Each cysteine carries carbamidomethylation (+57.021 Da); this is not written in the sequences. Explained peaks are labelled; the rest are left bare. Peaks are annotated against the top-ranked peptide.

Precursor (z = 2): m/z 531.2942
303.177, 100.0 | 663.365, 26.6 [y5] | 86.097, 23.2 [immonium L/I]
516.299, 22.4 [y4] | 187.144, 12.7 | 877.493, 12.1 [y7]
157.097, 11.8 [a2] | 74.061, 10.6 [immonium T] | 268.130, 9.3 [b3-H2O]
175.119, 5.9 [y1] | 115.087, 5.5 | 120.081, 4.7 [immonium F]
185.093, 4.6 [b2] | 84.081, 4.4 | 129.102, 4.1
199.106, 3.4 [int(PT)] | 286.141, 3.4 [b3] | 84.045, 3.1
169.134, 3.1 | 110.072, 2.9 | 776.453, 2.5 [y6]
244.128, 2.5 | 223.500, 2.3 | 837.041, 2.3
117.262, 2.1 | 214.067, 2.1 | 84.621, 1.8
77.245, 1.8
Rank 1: SPTIFPMLR (prob. 99%)
PTMs: none
Calculated monoisotopic mass: 1060.5739 Da
Precursor error: -0.1 ppm
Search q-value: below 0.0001
From protein: Acetyltransferase-like protein (NVIE_028850, A0A060HPV0)
Protein positions: 183-191
Order not shown by the fragments: S1-P2, P6-L8

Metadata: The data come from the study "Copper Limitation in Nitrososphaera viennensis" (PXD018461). Sample origin: Nitrososphaera viennensis EN76. Biomass filtered, bead-beating lysis, TRIzol protein extraction, methanol/acetone wash, in-solution Lys-C/trypsin digestion, desalting; 0.5 µg peptides on EASY-Spray C18, label-free DDA HCD on Q Exactive Plus. Sample conditions: strain: EN76; material: cells; treatment: copper limitation (TETA chelator); time: 13 days; extract: TRIzol protein extract. Cleavage enzyme: trypsin. Acquired on Q Exactive Plus. Where isotope peaks gave a fragment's charge, it was converted to its singly charged m/z.